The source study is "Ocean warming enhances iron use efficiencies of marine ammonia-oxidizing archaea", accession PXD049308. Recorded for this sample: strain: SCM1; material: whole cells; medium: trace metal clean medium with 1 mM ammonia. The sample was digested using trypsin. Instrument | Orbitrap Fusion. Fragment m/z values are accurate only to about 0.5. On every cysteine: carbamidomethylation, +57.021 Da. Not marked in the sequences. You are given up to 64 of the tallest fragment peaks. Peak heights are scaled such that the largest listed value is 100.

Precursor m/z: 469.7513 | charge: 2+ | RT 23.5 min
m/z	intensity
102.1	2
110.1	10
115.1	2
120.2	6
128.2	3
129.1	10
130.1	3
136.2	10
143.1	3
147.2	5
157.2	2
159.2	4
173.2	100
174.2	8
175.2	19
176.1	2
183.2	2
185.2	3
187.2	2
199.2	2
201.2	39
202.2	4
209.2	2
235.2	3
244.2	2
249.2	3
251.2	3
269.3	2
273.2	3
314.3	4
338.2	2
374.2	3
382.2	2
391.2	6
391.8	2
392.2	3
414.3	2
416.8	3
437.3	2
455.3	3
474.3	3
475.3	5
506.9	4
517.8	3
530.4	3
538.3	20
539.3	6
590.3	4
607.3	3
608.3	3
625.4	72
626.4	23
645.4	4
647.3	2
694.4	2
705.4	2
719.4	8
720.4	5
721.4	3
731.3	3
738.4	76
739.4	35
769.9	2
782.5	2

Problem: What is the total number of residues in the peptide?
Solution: 8 residues in total.

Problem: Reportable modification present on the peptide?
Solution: No modifications to list.

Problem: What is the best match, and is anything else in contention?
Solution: SIISFTDR
Chance of being right: 0.99

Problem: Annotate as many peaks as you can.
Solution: 120.2 = imm(F); 157.2 = y_1-H2O; 173.2 = a_2; 175.2 = y_1; 183.2 = b_2-H2O; 201.2 = b_2; 273.2 = y_2-NH3; 314.3 = b_3; 374.2 = y_3-NH3; 391.2 = y_3; 530.4 = b_5-H2O; 538.3 = y_4; 539.3 = y_4 isotope; 607.3 = y_5-H2O; 608.3 = y_5-NH3; 625.4 = y_5; 626.4 = y_5 isotope; 738.4 = y_6; 739.4 = y_6 isotope

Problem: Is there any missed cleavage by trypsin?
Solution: The peptide contains none.

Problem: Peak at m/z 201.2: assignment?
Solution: The identity of the m/z 201.2 peak is b_2: the first 2 residues (SI), charge 1+.

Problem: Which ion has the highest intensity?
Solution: m/z 173.2 corresponds to a_2, i.e. the first 2 residues (SI), charge 1+, minus CO.